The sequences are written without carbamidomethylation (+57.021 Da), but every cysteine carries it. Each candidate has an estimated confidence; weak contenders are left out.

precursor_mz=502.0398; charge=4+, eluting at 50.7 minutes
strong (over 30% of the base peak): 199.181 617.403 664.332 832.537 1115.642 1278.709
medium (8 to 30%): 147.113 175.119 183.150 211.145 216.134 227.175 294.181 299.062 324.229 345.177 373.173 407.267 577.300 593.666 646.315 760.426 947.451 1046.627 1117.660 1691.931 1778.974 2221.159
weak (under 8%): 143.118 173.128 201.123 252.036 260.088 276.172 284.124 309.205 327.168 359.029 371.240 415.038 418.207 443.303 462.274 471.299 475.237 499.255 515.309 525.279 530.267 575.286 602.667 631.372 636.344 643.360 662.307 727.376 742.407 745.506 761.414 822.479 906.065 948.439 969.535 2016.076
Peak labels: 617.403 (y5+), 1115.642 (y10+), 199.181 (a2+), 1278.709 (y11+), 832.537 (y7+), 1691.931 (y15+), 294.181 (y2+), 1778.974 (y16+), 324.229 (internal PIL), 407.267 (y3+), 593.666 (y16+++), 147.113 (y1+), 211.145 (internal PI), 216.134 (internal SK), 183.150 (internal PI-CO), 227.175 (b2+), 373.173 (internal ISN[+0.9840]G), 173.128 (internal IS-CO), 260.088 (internal SN[+0.9840]G), 201.123 (internal IS), 462.274 (internal GIKY), 309.205 (y5++), 284.124 (internal PAD), 969.535 (b9-H2O+), 745.506 (y6+), 499.255 (internal PADSK), 276.172 (y2-H2O+), 471.299 (internal PILF)
Putative peptide: LISN[+0.9840]GIKYPADSKPILFK, 90%
PTMs: deamidation on N4; Elemental formula: C95H153N21O26; Calculated mass: 2004.1296 Da; Precursor mass error: +0.3 ppm; Cleavages seen: 10 of 17; From protein: Cytochrome c peroxidase, mitochondrial (CCP1, Q5AEN1); Neutral mass: 2004.130 Da; Order not shown by the fragments: N4-K7, P9-D11, P14-I15

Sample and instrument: In terms of species, the sample is from Candida albicans. Recorded for this sample: strain: T0; genotype: wild type; material: cells; medium: YPD; time: exponential phase (OD 1.0-1.5). Proteins were digested with trypsin. What were the spectra measured on? Q Exactive.